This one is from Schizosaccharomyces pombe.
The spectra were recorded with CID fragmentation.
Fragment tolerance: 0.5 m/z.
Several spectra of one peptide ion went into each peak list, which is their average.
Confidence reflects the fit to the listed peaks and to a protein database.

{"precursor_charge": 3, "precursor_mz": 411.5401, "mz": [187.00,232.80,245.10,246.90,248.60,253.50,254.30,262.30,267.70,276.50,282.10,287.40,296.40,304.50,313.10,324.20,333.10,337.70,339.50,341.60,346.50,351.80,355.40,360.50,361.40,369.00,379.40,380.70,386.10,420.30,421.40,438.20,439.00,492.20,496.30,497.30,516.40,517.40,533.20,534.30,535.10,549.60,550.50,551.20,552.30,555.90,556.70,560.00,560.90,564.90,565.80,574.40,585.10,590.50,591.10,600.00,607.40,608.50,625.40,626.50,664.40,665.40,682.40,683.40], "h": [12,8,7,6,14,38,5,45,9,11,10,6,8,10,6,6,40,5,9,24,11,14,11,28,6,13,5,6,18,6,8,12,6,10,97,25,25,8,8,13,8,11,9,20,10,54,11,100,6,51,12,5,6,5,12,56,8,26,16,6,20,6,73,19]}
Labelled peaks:
276.50 → b5^2
333.10 → y2
420.30 → b4-18
438.20 → b4
496.30 → y3
497.30 → y3 M+1
516.40 → y8^2
560.00 → y9^2
608.50 → b6
625.40 → y4
626.50 → y4 M+1
682.40 → y5
683.40 → y5 M+1
Sequences that fit:
1. NSHVLGEYWK	0.99
Modifications: none
Theoretical neutral mass: 1231.5986 Da
Cleavages seen: 7 of 9
Protein: Ribose-5-phosphate isomerase (rki1, Q9UTL3)
Location: 135-144
Order not shown by the fragments: H3-V4, W9-K10